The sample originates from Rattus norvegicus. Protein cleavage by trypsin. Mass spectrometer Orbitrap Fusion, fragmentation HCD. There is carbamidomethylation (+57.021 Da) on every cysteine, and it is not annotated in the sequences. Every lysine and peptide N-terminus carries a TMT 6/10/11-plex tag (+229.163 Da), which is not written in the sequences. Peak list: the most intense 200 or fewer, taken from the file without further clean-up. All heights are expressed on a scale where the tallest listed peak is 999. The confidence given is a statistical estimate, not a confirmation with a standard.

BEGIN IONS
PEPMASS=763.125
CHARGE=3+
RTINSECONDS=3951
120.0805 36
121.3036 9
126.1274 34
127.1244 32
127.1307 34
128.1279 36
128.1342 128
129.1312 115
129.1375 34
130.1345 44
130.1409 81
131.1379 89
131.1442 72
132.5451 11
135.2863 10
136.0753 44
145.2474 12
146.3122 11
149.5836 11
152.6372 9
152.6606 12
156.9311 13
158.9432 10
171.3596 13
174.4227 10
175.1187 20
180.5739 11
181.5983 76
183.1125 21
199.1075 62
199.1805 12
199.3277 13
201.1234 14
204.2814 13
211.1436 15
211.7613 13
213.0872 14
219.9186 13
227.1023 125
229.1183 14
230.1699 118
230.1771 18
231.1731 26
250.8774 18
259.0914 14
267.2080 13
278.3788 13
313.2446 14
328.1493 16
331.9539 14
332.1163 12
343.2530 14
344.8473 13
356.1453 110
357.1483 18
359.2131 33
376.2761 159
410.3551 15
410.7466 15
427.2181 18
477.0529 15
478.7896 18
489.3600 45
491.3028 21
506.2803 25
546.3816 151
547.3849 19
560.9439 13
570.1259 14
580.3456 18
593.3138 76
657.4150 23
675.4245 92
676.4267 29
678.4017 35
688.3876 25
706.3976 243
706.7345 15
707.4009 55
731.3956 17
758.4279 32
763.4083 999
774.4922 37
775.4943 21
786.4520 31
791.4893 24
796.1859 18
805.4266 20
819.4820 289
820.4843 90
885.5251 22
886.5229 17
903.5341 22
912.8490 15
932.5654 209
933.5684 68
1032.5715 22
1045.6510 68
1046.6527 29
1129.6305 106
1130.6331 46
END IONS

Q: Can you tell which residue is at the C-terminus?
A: Lysine, K.

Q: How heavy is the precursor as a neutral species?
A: Neutral mass: 2286.353 Da; formula: (m/z − 1.00728) × 3.

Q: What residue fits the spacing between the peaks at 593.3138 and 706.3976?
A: It works out to 113.0838, which fits leucine or isoleucine (L/I) (residue mass 113.0841).

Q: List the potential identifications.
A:
1) EFSLLLLLPEEVEGLK (prob. 0.99)

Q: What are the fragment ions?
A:
* 376.2761 = y1
* 489.3600 = y2
* 546.3816 = y3
* 675.4245 = y4
* 774.4922 = y5
* 903.5341 = y6
* 1032.5715 = y7
* 1129.6305 = y8
* 678.4017 = y10^2+
* 791.4893 = y12^2+
* 359.2131 = b1
* 506.2803 = b2
* 593.3138 = b3
* 706.3976 = b4
* 819.4820 = b5
* 932.5654 = b6
* 1045.6510 = b7
* 657.4150 = y4-H2O
* 885.5251 = y6-H2O
* 688.3876 = b4-H2O
* 183.1125 = SL-H2O internal
* 199.1075 = PE-CO internal
* 201.1234 = SL internal
* 211.1436 = LP internal
* 227.1023 = PE internal
* 229.1183 = EV internal
* 259.0914 = EE internal
* 356.1453 = PEE internal
* 120.0805 = imm(F)
* 230.1699 = tag ion
* 126.1274 = tag reporter
* 127.1244 = tag reporter
* 127.1307 = tag reporter
* 128.1279 = tag reporter
* 128.1342 = tag reporter
* 129.1312 = tag reporter
* 129.1375 = tag reporter
* 130.1345 = tag reporter
* 130.1409 = tag reporter
* 131.1379 = tag reporter
* 131.1442 = tag reporter
* 231.1731 = tag ion isotope
* 357.1483 = PEE internal isotope
* 547.3849 = y3 isotope
* 676.4267 = y4 isotope
* 707.4009 = b4 isotope
* 775.4943 = y5 isotope
* 820.4843 = b5 isotope
* 886.5229 = y6-H2O isotope
* 933.5684 = b6 isotope
* 1046.6527 = b7 isotope
* 1130.6331 = y8 isotope

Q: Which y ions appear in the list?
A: y1, y2, y3, y4, y5, y6, y7, y8, y10 and y12.